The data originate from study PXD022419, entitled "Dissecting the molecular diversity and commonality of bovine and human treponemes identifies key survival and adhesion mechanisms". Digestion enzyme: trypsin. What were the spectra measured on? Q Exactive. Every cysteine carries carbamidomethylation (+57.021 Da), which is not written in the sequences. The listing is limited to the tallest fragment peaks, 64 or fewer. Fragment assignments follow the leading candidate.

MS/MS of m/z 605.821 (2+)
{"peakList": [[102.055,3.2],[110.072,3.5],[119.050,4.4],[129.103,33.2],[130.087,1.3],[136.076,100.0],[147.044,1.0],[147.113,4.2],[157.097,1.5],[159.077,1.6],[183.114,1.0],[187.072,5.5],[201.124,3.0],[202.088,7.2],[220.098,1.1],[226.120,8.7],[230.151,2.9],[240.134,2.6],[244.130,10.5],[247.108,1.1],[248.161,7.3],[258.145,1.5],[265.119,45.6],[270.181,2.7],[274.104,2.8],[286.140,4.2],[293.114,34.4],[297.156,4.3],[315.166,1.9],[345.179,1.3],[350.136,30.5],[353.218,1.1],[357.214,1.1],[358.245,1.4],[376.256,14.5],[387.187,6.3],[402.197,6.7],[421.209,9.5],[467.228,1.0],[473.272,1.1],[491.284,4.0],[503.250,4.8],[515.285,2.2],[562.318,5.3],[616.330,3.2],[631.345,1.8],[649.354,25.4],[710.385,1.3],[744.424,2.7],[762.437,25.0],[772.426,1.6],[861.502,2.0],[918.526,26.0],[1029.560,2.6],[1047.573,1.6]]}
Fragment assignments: y1 +K (147.113), y2 +T (248.161), y3 +K (376.256), y4 +D (491.284), y5 +A (562.318), y6 +S (649.354), y7 +I (762.437), y8 +V (861.502), y9 +G (918.526), y10 +E (1047.573), b2 +YE (293.114), b3 +G (350.136), y1-H2O (129.103), y1-NH3 (130.087), y2-H2O (230.151), y3-H2O (358.245), y4-H2O (473.272), y6-H2O (631.345), y7-H2O (744.424), y10-H2O (1029.560), y10-H2O++ (515.285), a2 (265.119), internal GV (157.097), internal SA (159.077), internal IS-H2O (183.114), internal EG (187.072), internal IS (201.124), internal DK (244.130), internal GVI (270.181), internal SAD (274.104), internal EGV (286.140), internal ADK (315.166), internal DKT (345.179), internal GVIS (357.214), internal ISAD (387.187), internal SADK (402.197), imm. E (102.055), imm. Y (136.076)
Hits:
* YEGVISADKTK (prob. 99%)
Theoretical neutral mass: 1209.6241 Da | Matched intensity: 88% | Cleavages seen: 10 of 10 | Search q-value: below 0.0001 | Precursor neutral mass: 1209.627 Da